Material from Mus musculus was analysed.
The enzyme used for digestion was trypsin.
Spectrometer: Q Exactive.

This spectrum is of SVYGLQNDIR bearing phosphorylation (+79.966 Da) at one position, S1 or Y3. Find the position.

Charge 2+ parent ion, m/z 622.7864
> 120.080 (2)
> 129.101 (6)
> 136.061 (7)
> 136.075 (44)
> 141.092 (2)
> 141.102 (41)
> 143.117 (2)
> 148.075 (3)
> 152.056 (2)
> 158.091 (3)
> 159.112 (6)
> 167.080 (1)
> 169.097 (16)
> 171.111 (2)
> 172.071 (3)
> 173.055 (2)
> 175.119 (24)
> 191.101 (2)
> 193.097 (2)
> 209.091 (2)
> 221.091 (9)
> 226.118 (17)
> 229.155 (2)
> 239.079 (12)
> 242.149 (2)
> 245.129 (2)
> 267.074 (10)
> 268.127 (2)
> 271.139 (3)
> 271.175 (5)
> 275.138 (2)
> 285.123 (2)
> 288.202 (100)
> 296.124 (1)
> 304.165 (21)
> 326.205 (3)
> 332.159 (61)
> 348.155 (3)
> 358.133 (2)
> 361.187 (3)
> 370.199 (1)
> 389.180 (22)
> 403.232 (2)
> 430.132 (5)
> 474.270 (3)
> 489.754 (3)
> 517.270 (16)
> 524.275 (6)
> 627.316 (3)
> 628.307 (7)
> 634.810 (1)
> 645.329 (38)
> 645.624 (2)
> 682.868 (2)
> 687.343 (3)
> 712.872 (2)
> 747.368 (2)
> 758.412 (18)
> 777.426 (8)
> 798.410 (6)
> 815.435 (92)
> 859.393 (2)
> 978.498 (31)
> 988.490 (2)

Modification site S1, peptide S(ph)VYGLQNDIR. A fit to b2 at 267.074, y8²⁺ at 489.754 and y8 at 978.498 is obtained with S1 and not with Y3.

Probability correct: 0.99
Matched peaks: 136.075: imm. Y, 143.117: int(GL-CO), 158.091: y1-NH3, 169.097: b2-H3PO4, 171.111: int(GL), 175.119: y1, 193.097: int(YG-CO), 221.091: int(YG), 239.079: a2, 242.149: int(LQ), 267.074: b2, 271.175: y2-NH3, 288.202: y2, 332.159: b3-H3PO4, 358.133: int(QND), 389.180: b4-H3PO4, 403.232: y3, 430.132: b3, 489.754: y8²⁺, 517.270: y4, 627.316: y5-H2O, 628.307: y5-NH3, 645.329: y5, 758.412: y6, 798.410: y7-NH3, 815.435: y7, 859.393: b8-H3PO4, 978.498: y8